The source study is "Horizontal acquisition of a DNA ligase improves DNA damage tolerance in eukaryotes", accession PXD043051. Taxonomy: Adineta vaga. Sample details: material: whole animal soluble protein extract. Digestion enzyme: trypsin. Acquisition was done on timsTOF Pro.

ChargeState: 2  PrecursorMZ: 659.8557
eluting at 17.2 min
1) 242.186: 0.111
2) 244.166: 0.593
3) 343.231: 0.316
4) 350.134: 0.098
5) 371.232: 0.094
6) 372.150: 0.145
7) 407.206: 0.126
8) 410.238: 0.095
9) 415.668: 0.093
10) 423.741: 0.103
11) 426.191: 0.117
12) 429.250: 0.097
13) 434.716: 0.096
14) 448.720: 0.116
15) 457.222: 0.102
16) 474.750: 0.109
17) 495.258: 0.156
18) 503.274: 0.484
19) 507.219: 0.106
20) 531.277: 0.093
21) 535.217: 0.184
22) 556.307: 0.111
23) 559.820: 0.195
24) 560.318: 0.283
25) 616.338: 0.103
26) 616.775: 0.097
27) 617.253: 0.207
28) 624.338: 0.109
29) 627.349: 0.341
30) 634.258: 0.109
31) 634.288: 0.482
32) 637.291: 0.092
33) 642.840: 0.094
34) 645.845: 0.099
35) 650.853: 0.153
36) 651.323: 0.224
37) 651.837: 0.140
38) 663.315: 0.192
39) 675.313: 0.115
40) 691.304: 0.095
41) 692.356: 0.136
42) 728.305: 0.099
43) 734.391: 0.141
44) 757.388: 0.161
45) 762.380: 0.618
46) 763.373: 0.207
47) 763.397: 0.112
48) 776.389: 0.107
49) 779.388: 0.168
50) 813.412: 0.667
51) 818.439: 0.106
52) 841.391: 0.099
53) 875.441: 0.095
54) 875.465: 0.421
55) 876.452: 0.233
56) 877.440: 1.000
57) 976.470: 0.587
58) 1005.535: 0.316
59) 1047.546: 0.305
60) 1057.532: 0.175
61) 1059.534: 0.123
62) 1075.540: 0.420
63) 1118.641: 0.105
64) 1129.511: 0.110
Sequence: AELKGQEGYVPK
Confidence: 99%
Mods: none
Formula: C59H95N15O19
Theoretical neutral mass: 1317.6929 Da
Error: +3.0 ppm
Bond coverage: 8 of 11
Precursor neutral mass: 1317.697 Da
Residues whose order the peaks leave open: G5-Q6, E7-G8, P11-K12
Peak annotations: y2 = 244.166, y3 = 343.231, y6 = 692.356, y8 = 877.440, y9 = 1005.535, y9++ = 503.274, y10 = 1118.641, y10++ = 559.820, y11++ = 624.338, b6 = 627.349, b8 = 813.412, b8++ = 407.206, b9 = 976.470, b10 = 1075.540, b10-H2O = 1057.532, a10 = 1047.546, p-H2O++ = 650.853, int. LK = 242.186, int. EGY = 350.134, int. GQEG = 372.150